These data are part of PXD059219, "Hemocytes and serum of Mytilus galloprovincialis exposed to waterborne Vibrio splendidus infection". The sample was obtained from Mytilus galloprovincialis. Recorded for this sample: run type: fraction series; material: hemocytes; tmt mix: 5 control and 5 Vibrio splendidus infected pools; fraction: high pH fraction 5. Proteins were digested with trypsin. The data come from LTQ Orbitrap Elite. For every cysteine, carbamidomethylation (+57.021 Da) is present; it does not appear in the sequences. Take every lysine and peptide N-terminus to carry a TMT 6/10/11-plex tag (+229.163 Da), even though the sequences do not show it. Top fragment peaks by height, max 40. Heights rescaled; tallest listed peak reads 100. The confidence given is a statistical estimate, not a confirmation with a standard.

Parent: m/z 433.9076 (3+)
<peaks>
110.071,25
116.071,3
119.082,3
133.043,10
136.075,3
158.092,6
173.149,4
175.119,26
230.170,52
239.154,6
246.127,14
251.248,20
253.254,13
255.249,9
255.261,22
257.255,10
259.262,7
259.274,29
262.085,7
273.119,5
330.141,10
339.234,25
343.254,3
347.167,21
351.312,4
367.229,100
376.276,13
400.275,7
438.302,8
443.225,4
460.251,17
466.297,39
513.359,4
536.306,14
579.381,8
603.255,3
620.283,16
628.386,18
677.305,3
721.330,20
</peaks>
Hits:
  HVLTCLGDR	high
Modified residues: only the fixed ones | Elemental formula: C52[13C]4H95N16[15N]O16S | Intensity explained: 66% | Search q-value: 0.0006 | Protein: Sulfhydryl light chain (MGAL_10B060016, A0A8B6FY03) | Protein's organism: Mytilus galloprovincialis
Assignments: 367.23 = b1, 230.17 = intact tag, 466.30 = b2, 175.12 = y1, 110.07 = imm(H), 339.23 = a1, 347.17 = y3, 721.33 = y6, 460.25 = y4, 620.28 = y5, 330.14 = y3-NH3, 133.04 = imm(C(cam)), 438.30 = a2, 579.38 = b3, 262.09 = internal TC, 158.09 = y1-NH3, 273.12 = y2-NH3, 443.23 = y4-NH3, 603.26 = y5-NH3